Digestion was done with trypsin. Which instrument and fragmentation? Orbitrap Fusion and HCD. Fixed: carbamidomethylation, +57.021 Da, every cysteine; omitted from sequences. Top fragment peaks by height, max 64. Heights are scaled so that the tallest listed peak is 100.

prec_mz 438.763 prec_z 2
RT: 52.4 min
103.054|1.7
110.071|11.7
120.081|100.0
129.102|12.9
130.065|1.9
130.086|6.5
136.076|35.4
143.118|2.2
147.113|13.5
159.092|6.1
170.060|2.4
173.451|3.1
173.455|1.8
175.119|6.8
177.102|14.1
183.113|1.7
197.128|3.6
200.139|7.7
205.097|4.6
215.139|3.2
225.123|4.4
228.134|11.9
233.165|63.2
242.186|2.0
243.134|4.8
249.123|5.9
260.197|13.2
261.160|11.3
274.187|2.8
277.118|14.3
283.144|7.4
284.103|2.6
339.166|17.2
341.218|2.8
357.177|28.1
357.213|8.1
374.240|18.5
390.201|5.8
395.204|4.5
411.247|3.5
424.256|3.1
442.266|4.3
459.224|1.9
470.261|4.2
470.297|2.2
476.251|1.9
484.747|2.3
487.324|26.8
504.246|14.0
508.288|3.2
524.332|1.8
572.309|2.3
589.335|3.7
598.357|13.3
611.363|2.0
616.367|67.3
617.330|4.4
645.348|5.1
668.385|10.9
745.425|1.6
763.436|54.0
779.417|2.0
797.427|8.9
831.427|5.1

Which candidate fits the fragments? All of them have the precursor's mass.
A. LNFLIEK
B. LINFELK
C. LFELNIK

LFELNIK, choice C.

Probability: 99%
What each peak is: 120.081 -> imm F; 616.367 -> y5; 233.165 -> a2; 763.436 -> y6; 357.177 -> ELN internal; 487.324 -> y4; 374.240 -> y3; 339.166 -> ELN-H2O internal; 277.118 -> FE internal; 504.246 -> FELN internal; 147.113 -> y1; 598.357 -> y5-H2O; 260.197 -> y2; 129.102 -> y1-H2O; 228.134 -> LN internal; 261.160 -> b2; 357.213 -> y3-NH3; 200.139 -> LN-CO internal; 130.086 -> y1-NH3; 249.123 -> FE-CO internal; 390.201 -> b3; 243.134 -> EL internal; 617.330 -> b5; 225.123 -> EL-H2O internal; 470.261 -> ELNI internal; 589.335 -> a5; 215.139 -> EL-CO internal; 341.218 -> LNI internal; 470.297 -> y4-NH3; 242.186 -> y2-H2O; 745.425 -> y6-H2O